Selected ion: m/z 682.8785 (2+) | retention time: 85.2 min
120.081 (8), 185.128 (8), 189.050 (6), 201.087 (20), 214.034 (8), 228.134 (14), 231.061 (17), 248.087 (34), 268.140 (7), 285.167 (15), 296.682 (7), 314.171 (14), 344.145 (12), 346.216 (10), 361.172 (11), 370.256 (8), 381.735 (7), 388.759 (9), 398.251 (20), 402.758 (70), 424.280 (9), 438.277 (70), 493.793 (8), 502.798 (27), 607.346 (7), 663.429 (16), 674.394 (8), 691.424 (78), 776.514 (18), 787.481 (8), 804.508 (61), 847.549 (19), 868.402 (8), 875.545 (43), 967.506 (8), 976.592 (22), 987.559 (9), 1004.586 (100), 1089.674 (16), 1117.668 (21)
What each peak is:
mz,ion
185.128,internal-LA
201.087,internal-AE
228.134,internal-LN
231.061,y2-17
248.087,y2
268.140,b2-17
285.167,b2
314.171,internal-LAE
344.145,y3-17
346.216,b6^2
361.172,y3
370.256,a3
398.251,b3
402.758,b7^2
438.277,b8^2
493.793,b9-18^2
502.798,b9^2
607.346,internal-PPVLAE
663.429,a6
674.394,b6-17
691.424,b6
776.514,a7
787.481,b7-17
804.508,b7
847.549,a8
875.545,b8
967.506,y9
976.592,a9
987.559,b9-17
1004.586,b9
1089.674,a10
1117.668,b10
Proposed peptide: QRIPPVLAELND
How sure: very high
PTMs: none; Mass error: -2.6 ppm; Explained intensity: 93%; Bonds covered: 7 of 11; Cleavage: one end was not made by the enzyme

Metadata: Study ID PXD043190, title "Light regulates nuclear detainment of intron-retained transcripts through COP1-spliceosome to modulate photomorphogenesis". Material from Arabidopsis thaliana was analysed. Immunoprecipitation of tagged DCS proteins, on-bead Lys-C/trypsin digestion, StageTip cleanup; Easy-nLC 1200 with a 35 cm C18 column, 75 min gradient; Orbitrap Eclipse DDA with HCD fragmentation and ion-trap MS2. Conditions of this sample: genotype: DCS2 overexpression (YFP tag); treatment: immunoprecipitation bait DCS2 (YFP tag). The peptides come from proteins digested with trypsin. Peptides were fragmented with HCD.